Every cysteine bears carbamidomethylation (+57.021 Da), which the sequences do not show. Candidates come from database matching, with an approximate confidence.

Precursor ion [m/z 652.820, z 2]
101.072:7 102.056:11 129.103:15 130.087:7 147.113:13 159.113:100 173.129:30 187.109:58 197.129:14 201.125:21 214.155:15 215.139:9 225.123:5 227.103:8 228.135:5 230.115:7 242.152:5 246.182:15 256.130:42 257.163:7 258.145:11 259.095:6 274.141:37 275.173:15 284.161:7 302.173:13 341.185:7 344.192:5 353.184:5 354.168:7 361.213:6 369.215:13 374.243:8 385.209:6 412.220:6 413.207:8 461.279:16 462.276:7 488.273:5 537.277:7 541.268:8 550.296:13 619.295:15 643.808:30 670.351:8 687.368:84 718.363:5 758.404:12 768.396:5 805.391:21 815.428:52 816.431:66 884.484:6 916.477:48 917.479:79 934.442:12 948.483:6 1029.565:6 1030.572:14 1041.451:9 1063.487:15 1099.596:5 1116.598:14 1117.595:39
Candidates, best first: {"QLEESVEEDVK": 0.99}
Mods: none
Formula: C54H89N13O24
Calculated mass: 1303.6143 Da
Share of listed intensity explained: 19%
Cleavages seen: 8 of 10
Protein: Receptor-interacting serine/threonine-protein kinase 1 (RIPK1, Q13546)
Location: 292-302
Taxon: Homo sapiens
Precursor neutral mass: 1303.625 Da
Specificity: one end was not made by the enzyme
Order taken from the database: Q1-L2
Explained peaks:
* 147.113 = y1+
* 246.182 = y2+
* 361.213 = y3+
* 619.295 = y5+
* 718.363 = y6+
* 805.391 = y7+
* 934.442 = y8+
* 1063.487 = y9+
* 242.152 = b2+
* 129.103 = y1-H2O+
* 130.087 = y1-NH3+
* 225.123 = b2-NH3+
* 353.184 = b3-H2O+
* 354.168 = b3-NH3+
* 1041.451 = b9-H2O+
* 101.072 = a1+
* 214.155 = a2+
* 643.808 = precursor-H2O++
* 102.056 = immonium E

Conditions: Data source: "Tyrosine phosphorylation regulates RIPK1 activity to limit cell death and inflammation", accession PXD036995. The specimen is from Homo sapiens. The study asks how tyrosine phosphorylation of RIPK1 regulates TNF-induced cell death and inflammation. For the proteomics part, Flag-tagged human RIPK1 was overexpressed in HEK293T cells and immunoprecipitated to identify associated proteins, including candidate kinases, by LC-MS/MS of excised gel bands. Anti-Flag immunoprecipitation of overexpressed Flag-RIPK1 from HEK293T cells, SDS-PAGE, gel band excision, reduction/alkylation, in-gel trypsin digestion; nanoLC (EASY-nLC 1000, C18, 60 min) on Orbitrap Fusion, data-dependent acquisition. Sample conditions: strain: HEK293T; material: cells; genotype: overexpression of Flag-tagged human RIPK1; treatment: anti-Flag pull-down of Flag-RIPK1; extract: anti-Flag immunoprecipitate, in-gel tryptic digest. Proteins were digested with trypsin. The measurements used Orbitrap Fusion as the mass spectrometer and HCD for fragmentation.